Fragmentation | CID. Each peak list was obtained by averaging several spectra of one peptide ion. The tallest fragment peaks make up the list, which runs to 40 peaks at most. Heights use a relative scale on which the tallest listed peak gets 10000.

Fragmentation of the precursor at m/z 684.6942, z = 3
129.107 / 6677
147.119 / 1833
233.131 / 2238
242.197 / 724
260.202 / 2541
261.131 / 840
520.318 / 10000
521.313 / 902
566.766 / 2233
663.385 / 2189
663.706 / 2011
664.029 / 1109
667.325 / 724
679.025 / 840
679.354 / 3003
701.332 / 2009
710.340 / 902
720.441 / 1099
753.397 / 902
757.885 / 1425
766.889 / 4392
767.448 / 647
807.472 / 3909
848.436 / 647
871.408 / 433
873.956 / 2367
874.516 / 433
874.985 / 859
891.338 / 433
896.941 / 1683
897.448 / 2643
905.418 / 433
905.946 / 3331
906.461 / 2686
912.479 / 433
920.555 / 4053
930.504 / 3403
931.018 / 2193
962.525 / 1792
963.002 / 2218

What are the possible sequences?
KLDM[+15.9949]IREDDLSSLPYLK 0.99

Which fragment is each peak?
147.119	y1
233.131	internal M[+15.9949]I-28
242.197	b2
260.202	y2
261.131	internal M[+15.9949]I
520.318	y4
521.313	y4 13C
566.766	b9^2
679.025	prec-17^3
701.332	b12-18^2
710.340	b12^2
720.441	y6
757.885	b13-18^2
766.889	b13^2
807.472	y7
848.436	y14^2
873.956	y15-64^2
896.941	b15^2
897.448	y15-17^2
905.946	y15^2
906.461	y15^2 13C
920.555	y8
930.504	y16-64^2
931.018	y16-64^2 13C
962.525	y16^2

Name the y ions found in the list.
y1, y2, y4, y6, y7, y8, y14, y15 and y16.